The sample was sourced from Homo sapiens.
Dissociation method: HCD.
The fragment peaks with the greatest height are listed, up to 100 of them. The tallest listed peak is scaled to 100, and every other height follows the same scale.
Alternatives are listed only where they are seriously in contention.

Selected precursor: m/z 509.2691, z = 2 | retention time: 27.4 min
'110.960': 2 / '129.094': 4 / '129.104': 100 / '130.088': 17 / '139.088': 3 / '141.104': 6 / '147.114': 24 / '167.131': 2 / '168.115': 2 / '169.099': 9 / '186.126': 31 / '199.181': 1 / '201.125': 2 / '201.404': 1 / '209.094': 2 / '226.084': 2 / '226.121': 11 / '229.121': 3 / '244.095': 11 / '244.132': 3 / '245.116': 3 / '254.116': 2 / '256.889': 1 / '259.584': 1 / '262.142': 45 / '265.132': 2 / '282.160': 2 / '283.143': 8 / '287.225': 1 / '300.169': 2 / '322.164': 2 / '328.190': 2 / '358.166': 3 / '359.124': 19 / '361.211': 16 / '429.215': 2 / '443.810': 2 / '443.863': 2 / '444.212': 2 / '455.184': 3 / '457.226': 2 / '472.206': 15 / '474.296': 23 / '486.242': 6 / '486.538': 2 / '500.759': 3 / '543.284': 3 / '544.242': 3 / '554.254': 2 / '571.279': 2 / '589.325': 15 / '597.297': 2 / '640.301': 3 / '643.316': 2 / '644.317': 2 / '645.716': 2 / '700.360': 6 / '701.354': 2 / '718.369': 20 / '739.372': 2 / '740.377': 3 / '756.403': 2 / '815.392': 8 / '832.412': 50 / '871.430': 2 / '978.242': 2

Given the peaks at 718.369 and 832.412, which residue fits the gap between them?
The residue mass of asparagine (N) is 114.043, which matches the gap of 114.043.

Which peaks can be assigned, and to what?
129.10  y1-H2O
832.41  y7
262.14  y2
186.13  b2
147.11  y1
474.30  y4
718.37  y6
359.12  internal NED
130.09  y1-NH3
361.21  y3
589.33  y5
472.21  internal NEDL
244.10  internal NE
169.10  b2-NH3
283.14  b3-NH3
815.39  y7-NH3
700.36  y6-H2O
244.13  y2-H2O
544.24  b5
500.76  parent-NH3++
358.17  internal EDL
245.12  y2-NH3
640.30  b6-NH3
229.12  internal DL
756.40  b7
300.17  b3
226.08  internal NE-H2O
429.22  b4
168.12  b2-H2O
739.37  b7-NH3
871.43  b8
328.19  internal DLV
282.16  b3-H2O
201.13  internal DL-CO

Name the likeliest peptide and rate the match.
  GKNEDLVDK, confident, 99%

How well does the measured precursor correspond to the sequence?
By calculation the m/z is 509.2642, which means an error of +9.6 ppm.

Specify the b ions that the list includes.
b2, b3, b4, b5, b7 and b8.